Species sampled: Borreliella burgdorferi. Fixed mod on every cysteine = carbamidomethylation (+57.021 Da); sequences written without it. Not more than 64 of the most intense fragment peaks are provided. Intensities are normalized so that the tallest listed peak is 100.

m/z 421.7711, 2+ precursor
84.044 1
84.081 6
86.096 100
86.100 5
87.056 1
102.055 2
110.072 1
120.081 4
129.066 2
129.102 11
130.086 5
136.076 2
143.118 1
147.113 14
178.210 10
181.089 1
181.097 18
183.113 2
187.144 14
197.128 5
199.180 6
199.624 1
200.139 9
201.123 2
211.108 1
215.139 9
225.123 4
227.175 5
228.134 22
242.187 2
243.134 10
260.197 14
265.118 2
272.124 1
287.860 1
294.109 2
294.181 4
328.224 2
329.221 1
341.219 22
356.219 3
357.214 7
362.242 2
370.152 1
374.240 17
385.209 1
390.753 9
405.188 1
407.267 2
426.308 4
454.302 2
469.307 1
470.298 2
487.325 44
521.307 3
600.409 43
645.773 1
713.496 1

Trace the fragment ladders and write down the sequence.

Since the precursor at m/z 421.7711 has charge 2+, its neutral mass is 841.528 Da.

For the y series, read from the C-terminus and start from water plus a proton (19.018):
y1 147.113: +128.095 = K
y2 260.197: +113.084 = L/I
y3 374.240: +114.043 = N
y4 487.325: +113.085 = L/I
y5 600.409: +113.084 = L/I
y6 713.496: +113.087 = L/I
Gap from the last y ion to MH+: 129.04 = maybe E

b series, read from the N-terminus, starting from a proton (1.007):
b2 243.134: +242.127 = a gap that fits E + L/I, or K + N (order open)
b3 356.219: +113.085 = L/I
b4 469.307: +113.088 = L/I
MH+ minus water minus the last b ion: 355.22 = unidentified residues

These steps get as far as {129.04}LLLNLK, leaving the gaps open. Leu and Ile weigh the same, so both are written L.

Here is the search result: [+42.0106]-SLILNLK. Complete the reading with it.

- [+42.0106]-S: calculated 129.043, observed 129.04
The whole peptide comes to 841.527 Da, against 841.528 measured.

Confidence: 99%
What each peak is: 84.081 = Imm-K-NH3 | 86.096 = Imm-L/I | 87.056 = Imm-N | 102.055 = a_1+ | 129.102 = y_1-H2O+ | 130.086 = y_1-NH3+ | 147.113 = y_1+ | 199.180 = LI-CO internal | 200.139 = LN-CO internal | 215.139 = a_2+ | 225.123 = b_2-H2O+ | 227.175 = LI internal | 228.134 = LN internal | 242.187 = y_2-H2O+ | 243.134 = b_2+ | 260.197 = y_2+ | 328.224 = a_3+ | 341.219 = ILN internal | 356.219 = b_3+ | 357.214 = y_3-NH3+ | 374.240 = y_3+ | 454.302 = LILN internal | 469.307 = b_4+ | 470.298 = y_4-NH3+ | 487.325 = y_4+ | 600.409 = y_5+ | 713.496 = y_6+